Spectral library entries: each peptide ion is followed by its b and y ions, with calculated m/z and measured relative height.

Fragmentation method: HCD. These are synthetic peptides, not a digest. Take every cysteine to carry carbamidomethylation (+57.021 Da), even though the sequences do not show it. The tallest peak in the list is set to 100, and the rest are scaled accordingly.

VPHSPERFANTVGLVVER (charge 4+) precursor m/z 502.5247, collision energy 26
175.119 6 y(1)
197.128 3 b(2)
202.119 3 y(3)(2+)
251.653 10 y(4)(2+)
304.162 10 y(2)
308.195 2 y(5)(2+)
334.187 2 b(3)
336.706 2 y(6)(2+)
379.193 2 b(10)(3+)
403.230 54 y(3)
412.876 5 b(11)(3+)
421.219 3 b(4)
445.898 1 b(12)(3+)
502.298 66 y(4)
568.286 20 b(10)(2+)
604.323 1 y(16)(3+)
615.382 8 y(5)
618.810 100 b(11)(2+)
636.674 2 y(17)(3+)
647.315 6 b(6)
668.344 9 b(12)(2+)
672.404 96 y(6)
696.855 59 b(13)(2+)
753.397 19 b(14)(2+)
802.931 2 b(15)(2+)
803.416 2 b(7)

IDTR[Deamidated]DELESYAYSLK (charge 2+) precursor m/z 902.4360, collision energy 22
147.113 16 y(1)
229.118 14 b(2)
260.197 13 y(2)
330.166 17 b(3)
347.229 61 y(3)
487.251 27 b(4)
510.292 46 y(4)
581.329 41 y(5)
602.278 22 b(5)
731.321 24 b(6)
737.857 21 y(12)(2+)
744.393 28 y(6)
788.380 98 y(13)(2+)
831.425 92 y(7)
844.405 23 b(7)
845.894 10 y(14)(2+)
960.467 99 y(8)
973.447 24 b(8)
1060.479 6 b(9)
1073.551 70 y(9)
1202.594 40 y(10)
1223.543 7 b(10)
1294.580 14 b(11)
1317.621 100 y(11)
1457.643 18 b(12)
1474.706 7 y(12)
1544.675 2 b(13)
1657.759 2 b(14)

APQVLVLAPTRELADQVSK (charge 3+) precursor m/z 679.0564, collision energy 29
147.113 5 y(1)
169.097 13 b(2)
234.145 14 y(2)
297.156 14 b(3)
333.213 4 y(3)
396.224 24 b(4)
461.272 13 y(4)
509.308 12 b(5)
608.377 8 b(6)
622.336 21 y(11)(2+)
647.336 2 y(6)
657.854 33 y(12)(2+)
714.396 58 y(13)(2+)
721.461 4 b(7)
760.420 1 y(7)
763.930 67 y(14)(2+)
792.498 2 b(8)
820.473 100 y(15)(2+)
870.007 59 y(16)(2+)
934.036 43 y(17)(2+)
982.562 2 y(18)(2+)
1243.664 4 y(11)
1314.701 1 y(12)

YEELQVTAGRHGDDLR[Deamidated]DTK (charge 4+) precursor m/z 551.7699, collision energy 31
147.113 14 y(1)
248.160 89 y(2)
293.113 68 b(2)
363.187 51 y(3)
422.156 51 b(3)
432.209 2 y(7)(2+)
481.571 14 y(13)(3+)
514.594 3 y(14)(3+)
520.273 7 y(4)
535.240 35 b(4)
594.975 6 y(16)(3+)
607.300 2 y(10)(2+)
633.357 12 y(5)
635.810 23 y(11)(2+)
637.989 8 y(17)(3+)
663.298 39 b(5)
671.329 56 y(12)(2+)
681.003 3 y(18)(3+)
721.853 100 y(13)(2+)
748.384 8 y(6)
762.367 13 b(6)
771.387 42 y(14)(2+)
835.416 14 y(15)(2+)
891.958 2 y(16)(2+)

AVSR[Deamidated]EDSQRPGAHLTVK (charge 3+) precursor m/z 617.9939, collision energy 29
147.113 5 y(1)
171.113 33 b(2)
246.181 3 y(2)
258.145 6 b(3)
347.229 6 y(3)
460.313 2 y(4)
489.796 3 y(9)(2+)
553.825 4 y(10)(2+)
597.341 17 y(11)(2+)
654.855 32 y(12)(2+)
719.376 94 y(13)(2+)
797.918 10 y(14)(2+)
822.483 6 y(8)
841.434 100 y(15)(2+)
890.969 1 y(16)(2+)